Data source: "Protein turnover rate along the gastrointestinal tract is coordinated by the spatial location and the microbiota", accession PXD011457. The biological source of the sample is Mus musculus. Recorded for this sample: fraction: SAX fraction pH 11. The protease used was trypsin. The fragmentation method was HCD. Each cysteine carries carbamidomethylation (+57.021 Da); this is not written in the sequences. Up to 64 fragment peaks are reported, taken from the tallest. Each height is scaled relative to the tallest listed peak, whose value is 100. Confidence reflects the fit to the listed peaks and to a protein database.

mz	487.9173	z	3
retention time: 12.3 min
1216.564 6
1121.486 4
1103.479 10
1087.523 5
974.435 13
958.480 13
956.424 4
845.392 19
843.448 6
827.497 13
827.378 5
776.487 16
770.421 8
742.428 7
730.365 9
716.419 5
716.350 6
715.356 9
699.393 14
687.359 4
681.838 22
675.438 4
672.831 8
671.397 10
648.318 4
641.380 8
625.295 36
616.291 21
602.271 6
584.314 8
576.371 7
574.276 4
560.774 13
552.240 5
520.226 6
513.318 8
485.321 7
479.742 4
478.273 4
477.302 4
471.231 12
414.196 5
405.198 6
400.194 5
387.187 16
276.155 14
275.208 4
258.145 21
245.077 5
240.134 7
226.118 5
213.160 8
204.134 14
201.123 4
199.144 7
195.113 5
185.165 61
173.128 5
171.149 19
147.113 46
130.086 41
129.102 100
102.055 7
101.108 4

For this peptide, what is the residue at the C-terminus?
Lysine (K).

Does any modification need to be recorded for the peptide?
Nope.

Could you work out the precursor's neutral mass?
1460.730 Da [(m/z − 1.00728) × 3].

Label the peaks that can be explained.
147.113: y1 +K
276.155: y2 +E
405.198: y3 +E
520.226: y4 +D
648.318: y5 +K
560.774: y9 2+
625.295: y10 2+ +E
681.838: y11 2+ +I
213.160: b2 +VI
129.102: y1-H2O
130.086: y1-NH3
258.145: y2-H2O
387.187: y3-H2O
616.291: y10-H2O 2+
672.831: y11-H2O 2+
185.165: a2
245.077: int(DE)
400.194: int(ENR)
471.231: int(ENRA)
101.108: K immonium
102.055: E immonium

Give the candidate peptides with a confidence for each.
1. VIENRAMKDEEK (0.99)